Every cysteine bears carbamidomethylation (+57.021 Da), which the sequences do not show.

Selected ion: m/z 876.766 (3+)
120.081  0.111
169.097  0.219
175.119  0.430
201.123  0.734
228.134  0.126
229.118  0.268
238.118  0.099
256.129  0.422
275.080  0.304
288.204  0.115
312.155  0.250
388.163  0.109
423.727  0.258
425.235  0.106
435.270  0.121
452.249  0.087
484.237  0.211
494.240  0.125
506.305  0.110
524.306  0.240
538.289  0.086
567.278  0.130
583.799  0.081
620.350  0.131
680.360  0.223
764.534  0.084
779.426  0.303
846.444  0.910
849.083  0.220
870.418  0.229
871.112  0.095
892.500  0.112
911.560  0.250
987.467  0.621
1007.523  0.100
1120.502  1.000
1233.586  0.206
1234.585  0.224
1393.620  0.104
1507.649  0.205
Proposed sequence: DLPASPVDLVINCLDCPENAFLR (prob. 99%)
PTMs: only the fixed ones
Formula: C114H182N30O37S2
Explained intensity: 61%
Backbone bonds with an ion: 10 of 22
Source protein: Enhancer of mRNA-decapping protein 3 (Edc3, Q8K2D3)
Species: Mus musculus
Precursor neutral mass: 2627.276 Da
Ions assigned:
120.081  0.111 <imm F>
169.097  0.219 <int PA>
175.119  0.430 <y1>
201.123  0.734 <a2>
228.134  0.126 <int IN>
229.118  0.268 <b2>
238.118  0.099 <int PAS-H2O>
256.129  0.422 <int PAS>
275.080  0.304 <int NC>
288.204  0.115 <y2>
312.155  0.250 <int PVD>
388.163  0.109 <int INC>
423.727  0.258 <y7²⁺>
425.235  0.106 <int PVDL>
435.270  0.121 <y3>
452.249  0.087 <int PASPV>
484.237  0.211 <b5>
494.240  0.125 <unassigned>
506.305  0.110 <y4>
524.306  0.240 <int PVDLV>
538.289  0.086 <unassigned>
567.278  0.130 <int PASPVD>
583.799  0.081 <unassigned>
620.350  0.131 <y5>
680.360  0.223 <b7>
764.534  0.084 <unassigned>
779.426  0.303 <unassigned>
846.444  0.910 <y7>
849.083  0.220 <unassigned>
870.418  0.229 <unassigned>
871.112  0.095 <unassigned>
892.500  0.112 <unassigned>
911.560  0.250 <unassigned>
987.467  0.621 <unassigned>
1007.523  0.100 <unassigned>
1120.502  1.000 <unassigned>
1233.586  0.206 <unassigned>
1234.585  0.224 <y10>
1393.620  0.104 <unassigned>
1507.649  0.205 <unassigned>

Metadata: Biological source: Mus musculus. The sample: strain: E14 embryonic stem cells; material: nuclear extract; genotype: endogenous N-terminal FLAG-HA-tagged Kat6b; treatment: FLAG affinity purification, bait KAT6B; extract: anti-FLAG pull-down eluate, in-gel trypsin digest. The enzyme used for digestion was trypsin. Mass spectrometer Orbitrap Fusion Lumos, fragmentation HCD.